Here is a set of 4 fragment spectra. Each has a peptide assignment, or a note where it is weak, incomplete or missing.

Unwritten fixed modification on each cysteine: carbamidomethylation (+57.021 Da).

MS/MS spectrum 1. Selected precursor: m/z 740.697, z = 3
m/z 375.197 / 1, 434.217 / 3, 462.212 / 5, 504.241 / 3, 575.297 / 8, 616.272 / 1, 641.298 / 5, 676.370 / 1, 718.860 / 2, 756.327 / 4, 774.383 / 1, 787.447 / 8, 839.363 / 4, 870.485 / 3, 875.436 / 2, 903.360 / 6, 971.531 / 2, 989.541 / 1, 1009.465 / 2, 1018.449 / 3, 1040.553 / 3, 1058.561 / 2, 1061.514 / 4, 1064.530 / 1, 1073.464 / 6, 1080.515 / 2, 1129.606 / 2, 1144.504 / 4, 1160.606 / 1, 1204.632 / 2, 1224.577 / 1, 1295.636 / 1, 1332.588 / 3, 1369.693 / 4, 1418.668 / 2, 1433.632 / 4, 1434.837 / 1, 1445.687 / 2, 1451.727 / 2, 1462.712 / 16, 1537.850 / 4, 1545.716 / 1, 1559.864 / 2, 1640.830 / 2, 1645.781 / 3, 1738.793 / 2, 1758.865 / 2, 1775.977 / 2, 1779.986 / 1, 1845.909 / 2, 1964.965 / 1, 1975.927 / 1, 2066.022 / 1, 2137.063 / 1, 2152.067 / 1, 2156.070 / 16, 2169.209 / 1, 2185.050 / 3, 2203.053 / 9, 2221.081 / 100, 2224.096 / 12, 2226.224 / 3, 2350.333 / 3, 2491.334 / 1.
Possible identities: no peptide assigned
Observed mass: 2219.069 Da

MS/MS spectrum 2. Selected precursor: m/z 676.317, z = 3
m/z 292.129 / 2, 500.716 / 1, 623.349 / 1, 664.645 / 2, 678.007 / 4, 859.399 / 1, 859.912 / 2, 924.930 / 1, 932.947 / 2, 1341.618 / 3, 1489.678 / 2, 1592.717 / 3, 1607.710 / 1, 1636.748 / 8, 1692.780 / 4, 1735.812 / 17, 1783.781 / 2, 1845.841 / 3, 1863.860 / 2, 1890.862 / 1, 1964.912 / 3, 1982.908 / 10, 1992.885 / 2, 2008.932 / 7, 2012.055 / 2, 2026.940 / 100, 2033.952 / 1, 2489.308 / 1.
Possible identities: {"YQVFFFGTHETAFLGPK plus a calcium ion in place of two protons (+37.947 Da), site not determined": "40%"}
Observed mass: 2025.929 Da
What each peak is: y13 = 1489.68, y14 = 1636.75, y15 = 1735.81, y16 = 1863.86, b2 = 292.13, b15 = 1783.78, y15-18^2 = 859.40, prec = 2026.94

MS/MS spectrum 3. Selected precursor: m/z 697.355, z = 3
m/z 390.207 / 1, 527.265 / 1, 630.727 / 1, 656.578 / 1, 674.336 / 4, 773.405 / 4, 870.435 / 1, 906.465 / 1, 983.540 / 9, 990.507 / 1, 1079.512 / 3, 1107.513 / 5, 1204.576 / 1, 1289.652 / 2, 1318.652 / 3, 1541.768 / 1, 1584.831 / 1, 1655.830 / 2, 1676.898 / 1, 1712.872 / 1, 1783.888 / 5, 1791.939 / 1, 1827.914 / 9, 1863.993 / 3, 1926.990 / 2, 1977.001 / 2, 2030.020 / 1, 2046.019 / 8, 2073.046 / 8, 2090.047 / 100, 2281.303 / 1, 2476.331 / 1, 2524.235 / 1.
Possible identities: {"YVATLGVEVHPLVFHTNR + a calcium ion in place of two protons (+37.947 Da) (site open)": "90%"}
Observed mass: 2089.043 Da
What each peak is: y3 = 390.21, y4 = 527.27, y5 = 674.34, y6 = 773.41, y8 = 983.54, y14 = 1655.83, y16 = 1827.91, y17 = 1926.99, b10 = 1107.51, b11 = 1204.58, y15-17^2 = 870.44, b16-18 = 1783.89, a10 = 1079.51, prec = 2090.05

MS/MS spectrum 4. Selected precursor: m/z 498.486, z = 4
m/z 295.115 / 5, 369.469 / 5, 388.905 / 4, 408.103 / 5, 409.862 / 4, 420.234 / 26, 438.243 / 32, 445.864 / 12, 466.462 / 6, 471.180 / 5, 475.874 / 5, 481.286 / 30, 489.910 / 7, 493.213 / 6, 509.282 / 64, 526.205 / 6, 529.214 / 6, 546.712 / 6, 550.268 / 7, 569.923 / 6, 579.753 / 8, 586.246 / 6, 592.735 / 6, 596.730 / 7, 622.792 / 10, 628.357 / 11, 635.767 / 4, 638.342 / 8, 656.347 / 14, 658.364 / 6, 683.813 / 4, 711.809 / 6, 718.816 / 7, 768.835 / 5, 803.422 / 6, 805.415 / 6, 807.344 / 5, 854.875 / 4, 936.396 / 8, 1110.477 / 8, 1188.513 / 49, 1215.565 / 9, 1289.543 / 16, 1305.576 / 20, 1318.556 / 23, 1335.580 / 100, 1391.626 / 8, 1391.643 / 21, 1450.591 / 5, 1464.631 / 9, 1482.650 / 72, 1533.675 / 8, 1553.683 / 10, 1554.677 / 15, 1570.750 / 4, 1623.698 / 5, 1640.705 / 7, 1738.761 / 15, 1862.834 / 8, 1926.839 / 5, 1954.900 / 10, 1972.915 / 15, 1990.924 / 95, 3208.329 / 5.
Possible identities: {"RPPSAFFLFCSENRPK with a calcium ion in place of two protons (+37.947 Da) (unlocalised)": "40%"}
Observed mass: 1989.915 Da
What each peak is: y9 = 1188.51, y10 = 1335.58, y10^3 = 445.86, y11 = 1482.65, y12 = 1553.68, y13 = 1640.71, b4 = 438.24, b5 = 509.28, b6 = 656.35, b7 = 803.42, y8-18^2 = 529.21, y9-17^2 = 586.25, y10-17 = 1318.56, y11-18 = 1464.63, y12-17^2 = 768.84, y13-17 = 1623.70, b4-18 = 420.23, b6-18 = 638.34, a5 = 481.29, a6 = 628.36, prec = 1990.92, internal PSAFF = 550.27, y12 iso1 = 1554.68

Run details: The sample was prepared from Mus musculus. Proteins were digested with trypsin. Measured on timsTOF Pro. Multiply charged fragments may be listed at their singly charged m/z, since the data were charge-deconvoluted.